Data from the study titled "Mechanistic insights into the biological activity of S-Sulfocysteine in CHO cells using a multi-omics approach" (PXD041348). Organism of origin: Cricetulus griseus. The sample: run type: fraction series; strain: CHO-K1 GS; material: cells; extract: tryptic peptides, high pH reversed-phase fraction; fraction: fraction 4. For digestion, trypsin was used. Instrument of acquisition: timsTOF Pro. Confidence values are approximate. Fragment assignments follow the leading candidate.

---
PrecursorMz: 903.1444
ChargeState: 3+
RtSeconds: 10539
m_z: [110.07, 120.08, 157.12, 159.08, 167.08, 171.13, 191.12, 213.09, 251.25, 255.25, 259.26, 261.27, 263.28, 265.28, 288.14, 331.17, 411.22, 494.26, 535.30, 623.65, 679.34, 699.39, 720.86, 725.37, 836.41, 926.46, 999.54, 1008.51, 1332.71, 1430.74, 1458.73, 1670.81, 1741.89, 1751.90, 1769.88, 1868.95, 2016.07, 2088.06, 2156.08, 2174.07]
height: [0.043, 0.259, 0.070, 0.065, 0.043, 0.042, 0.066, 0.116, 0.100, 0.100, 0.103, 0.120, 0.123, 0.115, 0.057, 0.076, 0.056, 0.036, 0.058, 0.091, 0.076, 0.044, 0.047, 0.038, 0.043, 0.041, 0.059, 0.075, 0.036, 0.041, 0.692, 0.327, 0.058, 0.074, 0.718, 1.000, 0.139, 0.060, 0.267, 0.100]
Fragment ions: b8++ = 535.30, b10++ = 679.34, b11 = 1458.73, b13 = 1670.81, b14 = 1769.88, b15 = 1868.95, b16++ = 1008.51, b18 = 2174.07, y13-H2O = 1332.71, b11-H2O++ = 720.86, b14-H2O = 1751.90, b15-NH3++ = 926.46, b18-H2O = 2156.08, a11 = 1430.74, a14 = 1741.89, internal PD = 213.09, internal PDVV = 411.22, immonium F = 120.08
Sequence: [TMTpro]-GIHSAIDAC[Carbamidomethyl]QTPDVVFASILAAF
Certainty: likely
Alternatives: none
Observed mass: 2706.411 Da